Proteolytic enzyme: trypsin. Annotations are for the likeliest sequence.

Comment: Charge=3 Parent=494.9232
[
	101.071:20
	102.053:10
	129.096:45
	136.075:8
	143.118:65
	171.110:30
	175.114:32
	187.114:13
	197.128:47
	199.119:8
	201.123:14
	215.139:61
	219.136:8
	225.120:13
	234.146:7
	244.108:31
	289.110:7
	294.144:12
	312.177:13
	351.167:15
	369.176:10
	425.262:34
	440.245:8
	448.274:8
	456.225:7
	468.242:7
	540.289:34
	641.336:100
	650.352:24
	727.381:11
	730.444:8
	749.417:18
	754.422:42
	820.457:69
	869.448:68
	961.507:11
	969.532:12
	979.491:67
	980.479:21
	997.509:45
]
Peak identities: 101.071: Imm-Q | 102.053: a1 | 201.123: int. LS | 215.139: a2 | 225.120: b2-H2O | 312.177: y2 | 369.176: b4-H2O | 425.262: y3 | 468.242: b5-H2O | 540.289: y4 | 641.336: y5 | 754.422: y6 | 869.448: y7 | 979.491: y8-H2O | 980.479: y8-NH3 | 997.509: y8
ID: ELSGVQDITDLHR, 99%
Modified residues: none; Theoretical neutral mass: 1481.7474 Da; Bonds covered: 7 of 12; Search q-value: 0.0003